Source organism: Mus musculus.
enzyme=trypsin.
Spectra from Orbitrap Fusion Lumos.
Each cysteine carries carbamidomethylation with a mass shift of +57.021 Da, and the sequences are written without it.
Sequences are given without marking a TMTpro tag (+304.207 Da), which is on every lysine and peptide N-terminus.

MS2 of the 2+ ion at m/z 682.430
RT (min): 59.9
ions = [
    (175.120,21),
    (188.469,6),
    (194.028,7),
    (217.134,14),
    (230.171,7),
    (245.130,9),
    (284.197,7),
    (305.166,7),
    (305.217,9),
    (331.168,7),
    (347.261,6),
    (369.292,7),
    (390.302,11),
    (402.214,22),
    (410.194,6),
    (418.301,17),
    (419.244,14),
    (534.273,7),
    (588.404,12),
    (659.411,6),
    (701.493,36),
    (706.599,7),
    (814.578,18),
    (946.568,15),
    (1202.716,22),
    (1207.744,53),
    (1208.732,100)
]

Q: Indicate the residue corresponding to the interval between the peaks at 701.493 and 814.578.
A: The gap comes to 113.085. The residue that fits is leucine or isoleucine (L/I), residue mass 113.084.

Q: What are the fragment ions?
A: 175.120: y1, 284.197: int. LGL, 305.166: y2-17, 305.217: tag ion, 390.302: a1, 402.214: y3-17, 418.301: b1, 419.244: y3, 588.404: b3, 701.493: b4, 814.578: b5, 946.568: y8

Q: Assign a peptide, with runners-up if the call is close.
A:
* LLGLLMPFR (0.99)

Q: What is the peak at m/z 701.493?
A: At m/z 701.493 the ion is b4, which denotes the first 4 residues (LLGL), charge 1+.